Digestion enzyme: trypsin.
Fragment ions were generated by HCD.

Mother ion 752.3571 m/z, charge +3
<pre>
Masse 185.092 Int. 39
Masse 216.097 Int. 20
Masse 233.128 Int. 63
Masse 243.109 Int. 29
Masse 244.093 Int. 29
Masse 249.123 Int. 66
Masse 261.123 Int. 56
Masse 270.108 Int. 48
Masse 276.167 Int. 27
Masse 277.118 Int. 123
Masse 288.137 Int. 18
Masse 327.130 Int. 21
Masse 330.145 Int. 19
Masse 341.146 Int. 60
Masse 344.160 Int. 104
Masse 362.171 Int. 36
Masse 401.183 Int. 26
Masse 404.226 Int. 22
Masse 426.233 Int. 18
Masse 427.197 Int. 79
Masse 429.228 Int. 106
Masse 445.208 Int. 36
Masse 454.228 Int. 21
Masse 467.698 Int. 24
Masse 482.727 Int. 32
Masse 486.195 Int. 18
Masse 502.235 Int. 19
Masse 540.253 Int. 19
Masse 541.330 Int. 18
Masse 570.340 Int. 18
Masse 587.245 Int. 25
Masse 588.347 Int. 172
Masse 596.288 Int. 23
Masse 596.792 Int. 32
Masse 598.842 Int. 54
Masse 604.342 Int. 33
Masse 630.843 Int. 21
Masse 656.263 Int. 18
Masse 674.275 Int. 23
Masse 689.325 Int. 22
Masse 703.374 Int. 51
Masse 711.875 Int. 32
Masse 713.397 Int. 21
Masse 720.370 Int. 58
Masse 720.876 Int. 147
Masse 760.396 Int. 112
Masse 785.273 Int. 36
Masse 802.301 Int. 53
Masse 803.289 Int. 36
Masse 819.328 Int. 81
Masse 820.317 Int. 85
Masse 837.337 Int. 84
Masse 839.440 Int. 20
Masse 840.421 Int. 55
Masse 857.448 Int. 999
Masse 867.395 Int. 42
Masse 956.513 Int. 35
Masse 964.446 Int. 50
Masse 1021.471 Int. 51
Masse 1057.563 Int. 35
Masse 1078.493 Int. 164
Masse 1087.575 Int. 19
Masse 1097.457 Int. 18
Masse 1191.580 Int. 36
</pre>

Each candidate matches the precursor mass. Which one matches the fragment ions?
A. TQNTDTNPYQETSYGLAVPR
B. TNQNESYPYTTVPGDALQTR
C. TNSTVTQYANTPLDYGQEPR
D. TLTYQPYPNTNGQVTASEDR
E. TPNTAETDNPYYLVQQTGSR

B: TNQNESYPYTTVPGDALQTR.

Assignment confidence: 99%
Explained peaks: {"b2": 216.097, "internal-YP-CO": 233.128, "internal-NQ": 243.109, "internal-NE": 244.093, "internal-YP": 261.123, "internal-PGD": 270.108, "y2": 276.167, "b3-NH3": 327.130, "internal-PGDA": 341.146, "b3": 344.160, "internal-PYT": 362.171, "y3": 404.226, "y8++": 429.228, "internal-PGDAL": 454.228, "internal-NQNE": 486.195, "y5-H2O": 570.340, "b5": 587.245, "y5": 588.347, "b6-H2O": 656.263, "b6": 674.275, "y6": 703.374, "y7": 760.396, "b7-H2O": 819.328, "b7-NH3": 820.317, "b7": 837.337, "y8-H2O": 839.440, "y8-NH3": 840.421, "y8": 857.448, "y9": 956.513, "y10": 1057.563, "b9": 1097.457}